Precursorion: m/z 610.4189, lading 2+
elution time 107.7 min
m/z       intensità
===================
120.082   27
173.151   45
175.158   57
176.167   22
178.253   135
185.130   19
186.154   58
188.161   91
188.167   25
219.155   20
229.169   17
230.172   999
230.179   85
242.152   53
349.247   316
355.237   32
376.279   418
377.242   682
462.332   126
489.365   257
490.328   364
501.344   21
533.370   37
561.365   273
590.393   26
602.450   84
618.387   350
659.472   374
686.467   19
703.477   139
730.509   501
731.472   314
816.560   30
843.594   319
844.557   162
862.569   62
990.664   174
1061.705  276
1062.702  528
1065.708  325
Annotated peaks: 120.082 (imm F), 185.130 (internal IA), 230.172 (intact tag), 242.152 (internal IAG), 349.247 (a(1)), 355.237 (internal IAGL), 376.279 (y(1)), 377.242 (b(1)), 462.332 (a(2)), 489.365 (y(2)), 490.328 (b(2)), 533.370 (a(3)), 561.365 (b(3)), 590.393 (a(4)), 602.450 (y(3)), 618.387 (b(4)), 659.472 (y(4)), 703.477 (a(5)), 730.509 (y(5)), 731.472 (b(5)), 816.560 (a(6)), 843.594 (y(6)), 844.557 (b(6))
Matches: {"[TMT6plex]-FIAGLLK[TMT6plex]": "99%"}
Mass error: +10.4 ppm; Backbone bonds with an ion: 6 of 6; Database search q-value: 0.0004; Taxon: Desulfitobacterium hafniense; Measured neutral mass: 1218.823 Da; Residues the ladder does not order: none

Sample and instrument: The sample is from Desulfitobacterium hafniense DCB-2. Digestion of the proteins employed trypsin. How were the spectra acquired? On Orbitrap Fusion Lumos, using HCD.